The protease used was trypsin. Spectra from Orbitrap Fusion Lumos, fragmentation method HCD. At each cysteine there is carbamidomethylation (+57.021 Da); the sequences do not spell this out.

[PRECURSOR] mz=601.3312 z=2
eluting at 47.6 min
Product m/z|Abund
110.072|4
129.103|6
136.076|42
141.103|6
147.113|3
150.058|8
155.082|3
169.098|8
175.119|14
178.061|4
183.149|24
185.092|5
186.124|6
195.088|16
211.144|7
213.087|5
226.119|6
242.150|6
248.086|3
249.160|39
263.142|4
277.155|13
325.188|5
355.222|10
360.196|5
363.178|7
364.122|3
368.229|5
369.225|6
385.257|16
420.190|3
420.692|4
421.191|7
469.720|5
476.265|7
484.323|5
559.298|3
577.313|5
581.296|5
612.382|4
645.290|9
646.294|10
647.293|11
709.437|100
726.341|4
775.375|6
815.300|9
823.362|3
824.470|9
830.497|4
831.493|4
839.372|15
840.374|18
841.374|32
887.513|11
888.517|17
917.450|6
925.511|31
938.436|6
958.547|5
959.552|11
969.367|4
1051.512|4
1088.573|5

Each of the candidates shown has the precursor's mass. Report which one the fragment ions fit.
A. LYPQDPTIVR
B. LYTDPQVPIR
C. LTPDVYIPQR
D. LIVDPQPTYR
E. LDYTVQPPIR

Select B (LYTDPQVPIR). The b and y ion matches total 4 for A, 10 for B, 2 for C, 2 for D and 5 for E.

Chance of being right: 99%
Labelled peaks: 136.076 [immonium Y] | 175.119 [y(1)] | 183.149 [internal-PI-CO] | 185.092 [internal-DP-CO] | 211.144 [internal-PI] | 213.087 [internal-DP] | 226.119 [internal-PQ] | 249.160 [a(2)] | 277.155 [b(2)] | 325.188 [internal-PQV] | 355.222 [y(6)^2] | 360.196 [b(3)-H2O] | 368.229 [y(3)-NH3] | 385.257 [y(3)] | 484.323 [y(4)] | 612.382 [y(5)] | 709.437 [y(6)] | 824.470 [y(7)] | 925.511 [y(8)] | 1088.573 [y(9)]